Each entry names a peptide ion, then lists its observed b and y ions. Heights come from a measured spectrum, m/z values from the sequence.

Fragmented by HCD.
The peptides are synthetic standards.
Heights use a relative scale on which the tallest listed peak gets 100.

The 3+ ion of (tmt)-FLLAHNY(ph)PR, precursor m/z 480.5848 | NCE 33
[
175.119|7.0 y1
272.172|17.0 y2
377.239|20.0 b1
383.655|75.0 y5^2+
406.255|15.0 b5^2+
419.174|13.0 y6^2+
463.276|18.0 b6^2+
475.716|4.0 y7^2+
490.323|58.0 b2
515.201|19.0 y3
532.258|5.0 y8^2+
584.791|18.0 b7^2+
603.407|65.0 b3
629.244|100.0 y4
633.318|2.0 b8^2+
674.444|84.0 b4
766.303|25.0 y5
811.503|1.0 b5
837.340|12.0 y6
950.424|2.0 y7
]

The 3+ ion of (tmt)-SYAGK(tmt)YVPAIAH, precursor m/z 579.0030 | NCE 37
[
156.077|100.0 y1
227.114|31.0 y2
317.202|4.0 b1
340.198|3.0 y3
480.266|3.0 b2
483.295|21.0 b5^2+
508.288|4.0 y5
564.826|48.0 b6^2+
608.324|1.0 b4
614.361|91.0 b7^2+
662.887|8.0 b8^2+
698.405|70.0 b9^2+
754.948|17.0 b10^2+
790.466|8.0 b11^2+
1128.645|1.0 b6
1227.714|2.0 b7
]

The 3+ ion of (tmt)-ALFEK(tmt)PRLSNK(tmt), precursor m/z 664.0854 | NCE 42
[
301.207|100.0 b1
376.276|74.5 y1
414.291|48.9 b2
472.298|10.6 y6^2+
524.334|14.9 b5^2+
561.360|23.4 b3
577.351|17.0 y3
650.927|55.3 y7^2+
690.402|44.7 b4
715.448|10.6 y8^2+
788.982|25.5 y9^2+
807.990|10.6 b10^2+
845.524|29.8 y10^2+
943.589|17.0 y6
1047.660|8.5 b5
1144.713|10.6 b6
]

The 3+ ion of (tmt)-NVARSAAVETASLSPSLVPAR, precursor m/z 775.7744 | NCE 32
[
175.119|33.3 y1
343.209|33.3 y3
370.227|22.2 y7^2+
442.277|11.1 y4
499.801|11.1 b8^2+
564.322|44.4 b9^2+
614.846|44.4 b10^2+
642.393|11.1 y6
650.365|55.6 b11^2+
693.881|77.8 b12^2+
739.446|100.0 y7
750.423|44.4 b13^2+
784.936|22.2 y16^2+
793.939|88.9 b14^2+
826.478|77.8 y8
885.981|22.2 b16^2+
939.562|22.2 y9
942.523|22.2 b17^2+
992.057|22.2 b18^2+
1026.594|33.3 y10
1097.631|11.1 y11
1198.679|22.2 y12
]